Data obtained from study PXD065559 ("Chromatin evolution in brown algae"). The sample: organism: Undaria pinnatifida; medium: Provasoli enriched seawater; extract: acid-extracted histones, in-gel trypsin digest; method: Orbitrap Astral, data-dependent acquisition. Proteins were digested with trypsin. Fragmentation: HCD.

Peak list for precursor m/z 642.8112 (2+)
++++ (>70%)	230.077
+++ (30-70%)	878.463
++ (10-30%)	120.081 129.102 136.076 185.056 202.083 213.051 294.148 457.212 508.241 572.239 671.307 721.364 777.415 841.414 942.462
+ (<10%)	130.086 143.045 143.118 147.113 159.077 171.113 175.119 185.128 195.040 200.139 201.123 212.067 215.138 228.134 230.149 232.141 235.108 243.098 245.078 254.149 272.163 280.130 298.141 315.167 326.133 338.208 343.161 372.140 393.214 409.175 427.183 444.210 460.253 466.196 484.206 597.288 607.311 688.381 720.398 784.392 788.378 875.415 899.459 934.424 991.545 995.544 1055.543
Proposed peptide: (fo)-NSITGLVDYM(ox)K (prob. 65%) or NS(fo)ITGLVDYM(ox)K (prob. 15%)
These differ only in where the modification sits.
Peaks accounted for (best match): 230.077 is b(2), 878.463 is y(8)-CH4SO, 942.462 is y(8), 777.415 is y(7)-CH4SO, 841.414 is y(7), 294.148 is y(2), 202.083 is a(2), 572.239 is y(4), 457.212 is y(3), 213.051 is b(2)-NH3, 136.076 is immonium Y, 129.102 is y(1)-H2O, 671.307 is y(5), 508.241 is y(4)-CH4SO, 212.067 is b(2)-H2O, 343.161 is b(3), 427.183 is b(4)-NH3, 393.214 is y(3)-CH4SO, 147.113 is y(1), 607.311 is y(5)-CH4SO, 272.163 is ITG internal, 215.138 is IT internal, 315.167 is a(3), 444.210 is b(4), 230.149 is y(2)-CH4SO, 130.086 is y(1)-NH3, 784.392 is y(6), 159.077 is TG internal, 720.398 is y(6)-CH4SO, 991.545 is y(9)-CH4SO, 143.118 is GL-CO internal, 1055.543 is y(9), 143.045 is b(1), 171.113 is GL internal, 326.133 is b(3)-NH3, 201.123 is SI internal, 597.288 is b(6)-NH3, 484.206 is b(5)-NH3, 254.149 is ITG-H2O internal